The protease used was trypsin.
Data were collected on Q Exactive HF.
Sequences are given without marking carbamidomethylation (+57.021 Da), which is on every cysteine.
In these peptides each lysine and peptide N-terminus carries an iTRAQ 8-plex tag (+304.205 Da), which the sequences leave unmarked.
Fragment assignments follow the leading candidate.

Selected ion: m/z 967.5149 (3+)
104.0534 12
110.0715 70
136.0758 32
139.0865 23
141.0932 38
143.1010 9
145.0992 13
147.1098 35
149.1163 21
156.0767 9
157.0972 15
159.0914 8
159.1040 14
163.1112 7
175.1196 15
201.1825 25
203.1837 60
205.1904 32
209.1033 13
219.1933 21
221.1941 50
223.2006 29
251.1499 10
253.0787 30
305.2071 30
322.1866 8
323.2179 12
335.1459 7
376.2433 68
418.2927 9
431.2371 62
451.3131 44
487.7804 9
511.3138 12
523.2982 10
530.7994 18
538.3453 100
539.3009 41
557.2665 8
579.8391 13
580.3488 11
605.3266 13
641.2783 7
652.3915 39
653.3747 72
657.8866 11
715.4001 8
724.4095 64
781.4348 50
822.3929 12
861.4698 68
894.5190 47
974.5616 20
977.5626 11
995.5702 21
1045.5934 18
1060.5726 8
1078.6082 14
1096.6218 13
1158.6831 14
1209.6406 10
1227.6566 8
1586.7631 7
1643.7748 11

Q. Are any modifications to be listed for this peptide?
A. Yes, the peptide is modified: deamidation on N19.

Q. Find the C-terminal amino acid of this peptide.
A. Lysine [K].

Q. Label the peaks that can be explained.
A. {"451.3131": "y1", "538.3453": "y2", "653.3747": "y3", "724.4095": "y4", "861.4698": "y5", "431.2371": "y5++", "974.5616": "y6", "487.7804": "y6++", "1045.5934": "y7", "523.2982": "y7++", "1158.6831": "y8", "579.8391": "y8++", "657.8866": "y10++", "715.4001": "y11++", "376.2433": "b1", "652.3915": "b3", "781.4348": "b4", "894.5190": "b5", "995.5702": "b6", "1096.6218": "b7", "1227.6566": "b8", "1586.7631": "b11", "1643.7748": "b12", "977.5626": "b6-H2O", "1078.6082": "b7-H2O", "1209.6406": "b8-H2O", "511.3138": "a2", "157.0972": "internal-GV", "209.1033": "internal-HA", "251.1499": "internal-IH", "322.1866": "internal-AIH", "104.0534": "imm(M)", "110.0715": "imm(H)", "136.0758": "imm(Y)"}

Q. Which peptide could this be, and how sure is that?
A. AYIEITTMEDDGVLAIHAN(+0.98)SK (99%)

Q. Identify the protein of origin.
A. Alpha-amylase (Q26193), residues 491 to 511 (shared; other genes: 3).